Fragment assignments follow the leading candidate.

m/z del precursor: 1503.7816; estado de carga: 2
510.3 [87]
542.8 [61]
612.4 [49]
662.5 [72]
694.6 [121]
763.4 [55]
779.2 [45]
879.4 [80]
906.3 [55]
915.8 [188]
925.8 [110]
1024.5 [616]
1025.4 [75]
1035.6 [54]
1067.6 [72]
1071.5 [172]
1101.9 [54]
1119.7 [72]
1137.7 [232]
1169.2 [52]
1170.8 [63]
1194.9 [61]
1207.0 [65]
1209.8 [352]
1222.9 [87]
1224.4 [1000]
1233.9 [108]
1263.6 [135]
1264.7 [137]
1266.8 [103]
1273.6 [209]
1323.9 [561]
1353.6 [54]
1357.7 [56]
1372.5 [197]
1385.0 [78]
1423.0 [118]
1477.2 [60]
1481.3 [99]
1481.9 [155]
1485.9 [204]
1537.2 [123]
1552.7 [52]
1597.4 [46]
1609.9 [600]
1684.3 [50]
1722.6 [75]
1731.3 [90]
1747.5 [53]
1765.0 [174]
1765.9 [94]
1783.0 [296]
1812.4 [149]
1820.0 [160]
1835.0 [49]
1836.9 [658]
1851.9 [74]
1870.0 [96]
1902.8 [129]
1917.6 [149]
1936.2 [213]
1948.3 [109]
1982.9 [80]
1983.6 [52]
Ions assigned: 1024.5 y8; 1137.7 y9; 1936.2 y18; 1071.5 b10; 1870.0 b19; 1982.9 b20; 1025.4 y8+i; 1851.9 b19-18; 1119.7 y9-18; 1194.9 y10
Best hit: LISPESTVMLLEAQAATGGIIDPH(+15.99)RNEK
Est. probability: 20%
Not ruled out: LISPESTVMLLEAQAATGGIIDP(+15.99)HRNEK, probability 15%; another sequence or form, probability 65%
Same sequence; the site is what is uncertain.
Neutral mass: 3005.549 Da

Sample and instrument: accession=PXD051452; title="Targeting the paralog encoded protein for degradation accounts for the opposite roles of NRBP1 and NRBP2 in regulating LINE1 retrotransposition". Sample organism: Homo sapiens. Sample conditions: strain: MCF-7; material: cells; extract: immunoprecipitate, in-gel trypsin digest. The sample was digested using trypsin. Fragment tolerance: 0.5 m/z.